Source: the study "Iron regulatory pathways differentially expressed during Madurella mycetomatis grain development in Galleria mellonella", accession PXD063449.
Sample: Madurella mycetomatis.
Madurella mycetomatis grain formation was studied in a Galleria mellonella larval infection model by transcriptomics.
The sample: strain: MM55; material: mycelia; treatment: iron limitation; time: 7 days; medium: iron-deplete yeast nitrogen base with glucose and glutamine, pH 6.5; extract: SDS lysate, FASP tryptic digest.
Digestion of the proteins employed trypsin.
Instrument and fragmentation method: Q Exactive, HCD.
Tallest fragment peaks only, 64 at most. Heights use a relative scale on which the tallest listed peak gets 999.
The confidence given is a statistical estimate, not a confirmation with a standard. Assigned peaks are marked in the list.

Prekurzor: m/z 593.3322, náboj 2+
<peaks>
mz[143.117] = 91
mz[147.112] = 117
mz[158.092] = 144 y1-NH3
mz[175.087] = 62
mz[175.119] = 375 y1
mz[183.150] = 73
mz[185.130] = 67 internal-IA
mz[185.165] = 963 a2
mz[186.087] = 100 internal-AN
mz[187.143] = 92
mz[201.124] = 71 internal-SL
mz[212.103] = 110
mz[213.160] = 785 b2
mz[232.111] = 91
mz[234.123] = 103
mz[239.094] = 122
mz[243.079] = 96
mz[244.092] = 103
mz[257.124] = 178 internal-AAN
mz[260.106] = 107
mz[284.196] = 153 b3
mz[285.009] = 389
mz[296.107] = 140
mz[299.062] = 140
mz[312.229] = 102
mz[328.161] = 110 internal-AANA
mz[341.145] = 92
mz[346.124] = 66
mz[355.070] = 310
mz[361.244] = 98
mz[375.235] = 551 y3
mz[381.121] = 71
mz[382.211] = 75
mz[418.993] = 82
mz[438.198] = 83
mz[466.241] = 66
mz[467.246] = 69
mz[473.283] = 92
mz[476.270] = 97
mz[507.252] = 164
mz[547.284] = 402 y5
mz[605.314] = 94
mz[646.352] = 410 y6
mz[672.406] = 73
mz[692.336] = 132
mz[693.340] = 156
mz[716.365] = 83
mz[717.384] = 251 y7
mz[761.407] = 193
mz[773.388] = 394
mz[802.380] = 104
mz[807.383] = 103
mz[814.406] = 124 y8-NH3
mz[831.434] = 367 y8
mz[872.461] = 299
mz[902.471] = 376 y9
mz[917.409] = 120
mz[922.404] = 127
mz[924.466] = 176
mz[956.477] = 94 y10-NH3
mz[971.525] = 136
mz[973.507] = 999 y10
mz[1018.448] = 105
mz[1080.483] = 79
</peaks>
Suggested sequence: VIAANAVGDSLR [0.99]
PTMs: none; Molecular formula: C50H88N16O17; Calculated mass: 1184.6513 Da; Error: -1.3 ppm; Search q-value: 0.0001; Protein match: Bifunctional purine biosynthetic protein ADE1 (MMYC01_206580, A0A175W0D7); Position in protein: 387-398; Organism: Madurella mycetomatis; Order not shown by the fragments: V1-I2, G8-D9, S10-L11
Probably mixed in: VC(cam)YGVEDTLK (2+, m/z 592.29): y1 147.112, b2 260.106, y3 361.244, y4 476.270, y5 605.314, y7 761.407, y8 924.466